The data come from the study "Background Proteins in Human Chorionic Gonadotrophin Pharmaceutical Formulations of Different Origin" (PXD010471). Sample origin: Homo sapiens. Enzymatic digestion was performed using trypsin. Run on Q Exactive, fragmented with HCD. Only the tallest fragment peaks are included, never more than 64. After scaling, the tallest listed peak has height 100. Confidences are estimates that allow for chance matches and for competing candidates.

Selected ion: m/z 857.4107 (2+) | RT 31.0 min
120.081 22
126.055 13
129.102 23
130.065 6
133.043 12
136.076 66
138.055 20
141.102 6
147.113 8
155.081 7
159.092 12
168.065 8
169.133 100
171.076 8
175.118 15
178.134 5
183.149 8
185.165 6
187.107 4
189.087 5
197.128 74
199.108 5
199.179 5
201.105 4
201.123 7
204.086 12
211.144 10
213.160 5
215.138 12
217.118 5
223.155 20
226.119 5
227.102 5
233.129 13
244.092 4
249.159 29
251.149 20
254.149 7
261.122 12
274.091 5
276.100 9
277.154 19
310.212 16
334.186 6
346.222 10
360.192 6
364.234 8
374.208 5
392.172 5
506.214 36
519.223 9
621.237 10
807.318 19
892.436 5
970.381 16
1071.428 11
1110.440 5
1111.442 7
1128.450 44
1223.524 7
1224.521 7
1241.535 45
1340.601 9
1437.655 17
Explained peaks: 175.118 -> y1, 392.172 -> y3, 506.214 -> y4, 621.237 -> y5, 807.318 -> y6, 970.381 -> y7, 1071.428 -> y8, 1128.450 -> y9, 1241.535 -> y10, 1340.601 -> y11, 1437.655 -> y12, 277.154 -> b2, 374.208 -> b3, 1110.440 -> y9-H2O, 1223.524 -> y10-H2O, 249.159 -> a2, 169.133 -> PV-CO internal, 185.165 -> VL-CO internal, 197.128 -> PV internal, 213.160 -> VL internal, 233.129 -> YP-CO internal, 261.122 -> YP internal, 310.212 -> PVL internal, 360.192 -> YPV internal, 136.076 -> Imm-Y, 159.092 -> Imm-W, 1111.442 -> y9-H2O M+1, 1224.521 -> y10-H2O M+1
Rank 1: IYPVLGTYWDNCNR (0.99)
Mods: none | Formula: C78H112N20O22S | Calculated monoisotopic mass: 1712.7981 Da | Precursor error: +5.1 ppm | Explained intensity: 65% | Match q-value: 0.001 | Species: Homo sapiens | Residues whose order the peaks leave open: I1-Y2, C12-N13